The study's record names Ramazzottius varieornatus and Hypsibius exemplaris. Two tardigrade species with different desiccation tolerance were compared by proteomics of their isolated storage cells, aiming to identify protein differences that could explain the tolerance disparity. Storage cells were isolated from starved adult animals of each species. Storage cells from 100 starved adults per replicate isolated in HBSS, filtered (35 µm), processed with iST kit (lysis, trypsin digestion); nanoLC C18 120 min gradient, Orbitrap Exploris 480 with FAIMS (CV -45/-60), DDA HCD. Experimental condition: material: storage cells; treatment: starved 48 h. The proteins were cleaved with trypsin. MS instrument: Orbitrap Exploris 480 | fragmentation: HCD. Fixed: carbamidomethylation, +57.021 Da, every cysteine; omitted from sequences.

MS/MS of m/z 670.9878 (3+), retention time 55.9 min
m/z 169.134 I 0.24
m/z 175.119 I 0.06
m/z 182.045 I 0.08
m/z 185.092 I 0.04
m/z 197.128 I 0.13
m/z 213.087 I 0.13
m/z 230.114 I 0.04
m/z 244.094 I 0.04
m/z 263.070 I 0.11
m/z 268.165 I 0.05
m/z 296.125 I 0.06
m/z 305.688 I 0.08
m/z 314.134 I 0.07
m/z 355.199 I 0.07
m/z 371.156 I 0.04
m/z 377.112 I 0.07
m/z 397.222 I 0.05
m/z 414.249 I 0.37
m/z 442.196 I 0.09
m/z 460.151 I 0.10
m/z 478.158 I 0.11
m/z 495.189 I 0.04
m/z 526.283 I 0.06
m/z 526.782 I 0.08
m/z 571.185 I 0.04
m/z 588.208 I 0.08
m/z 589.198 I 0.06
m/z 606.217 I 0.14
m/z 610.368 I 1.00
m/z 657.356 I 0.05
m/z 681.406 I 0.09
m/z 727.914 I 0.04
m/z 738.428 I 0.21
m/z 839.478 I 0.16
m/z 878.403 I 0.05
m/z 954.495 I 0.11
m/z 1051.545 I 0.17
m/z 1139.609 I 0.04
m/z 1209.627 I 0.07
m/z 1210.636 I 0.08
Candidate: DM[+15.9949]NTQPVASPDTGAPVPAAR, 99%
Mods: oxidation on M2 | Share of listed intensity explained: 90% | Bonds covered: 13 of 19 | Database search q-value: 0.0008 | Source protein: Uncharacterized protein (RvY_12965-1, A0A1D1VTU0) | Peptide ends: one end was not made by the enzyme
Peak labels:
| m/z | ion |
|---|---|
| 175.119 | y1 |
| 414.249 | y4 |
| 610.368 | y6 |
| 305.688 | y6^2+ |
| 681.406 | y7 |
| 738.428 | y8 |
| 839.478 | y9 |
| 954.495 | y10 |
| 1051.545 | y11 |
| 526.283 | y11^2+ |
| 1209.627 | y13 |
| 263.070 | b2 |
| 377.112 | b3 |
| 478.158 | b4 |
| 606.217 | b5 |
| 397.222 | y4-NH3 |
| 460.151 | b4-H2O |
| 588.208 | b5-H2O |
| 589.198 | b5-NH3 |
| 169.134 | internal PV-CO |
| 185.092 | internal SP |
| 197.128 | internal PV |
| 213.087 | internal PD |
| 230.114 | internal TQ |
| 268.165 | internal PVA |
| 296.125 | internal PDT-H2O |
| 314.134 | internal PDT |
| 355.199 | internal PVAS |
| 371.156 | internal ASPD |
| 442.196 | internal PDTGA |
| 1210.636 | y13 M+1 |